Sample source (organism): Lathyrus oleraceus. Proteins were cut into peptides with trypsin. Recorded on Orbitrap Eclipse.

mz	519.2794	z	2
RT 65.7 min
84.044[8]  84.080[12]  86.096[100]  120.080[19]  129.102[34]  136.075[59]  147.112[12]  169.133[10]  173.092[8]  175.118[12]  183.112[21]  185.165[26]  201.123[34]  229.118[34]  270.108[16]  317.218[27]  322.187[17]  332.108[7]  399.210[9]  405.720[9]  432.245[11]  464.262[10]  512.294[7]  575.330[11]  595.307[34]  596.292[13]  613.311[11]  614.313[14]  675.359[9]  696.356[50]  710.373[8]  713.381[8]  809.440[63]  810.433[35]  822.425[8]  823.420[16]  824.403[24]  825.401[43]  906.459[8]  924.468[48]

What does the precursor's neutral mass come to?
1036.544 Da, which is the difference m/z − 1.00728 multiplied by 2.

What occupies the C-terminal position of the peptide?
Lysine, K.

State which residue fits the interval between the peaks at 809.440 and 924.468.
The interval measures 115.028 and matches aspartate (D), residue mass 115.027.

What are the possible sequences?
LDLTYDGLK
ID confidence: near certain

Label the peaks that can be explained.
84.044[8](unknown)  84.080[12](Imm-K-NH3)  86.096[100](Imm-L/I)  120.080[19](unknown)  129.102[34](y1-H2O)  136.075[59](Imm-Y)  147.112[12](y1)  169.133[10](unknown)  173.092[8](unknown)  175.118[12](unknown)  183.112[21](unknown)  185.165[26](unknown)  201.123[34](a2)  229.118[34](b2)  270.108[16](unknown)  317.218[27](y3)  322.187[17](unknown)  332.108[7](unknown)  399.210[9](unknown)  405.720[9](unknown)  432.245[11](y4)  464.262[10](unknown)  512.294[7](unknown)  575.330[11](unknown)  595.307[34](y5)  596.292[13](unknown)  613.311[11](unknown)  614.313[14](unknown)  675.359[9](unknown)  696.356[50](y6)  710.373[8](unknown)  713.381[8](unknown)  809.440[63](y7)  810.433[35](unknown)  822.425[8](unknown)  823.420[16](unknown)  824.403[24](unknown)  825.401[43](unknown)  906.459[8](y8-H2O)  924.468[48](y8)

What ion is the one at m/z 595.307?
Peak m/z 595.307 -> y5: the last 5 residues (YDGLK), charge 1+.

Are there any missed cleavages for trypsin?
Zero missed sites.

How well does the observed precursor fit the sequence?
The error is +0.2 ppm, given a calculated m/z of 519.2793.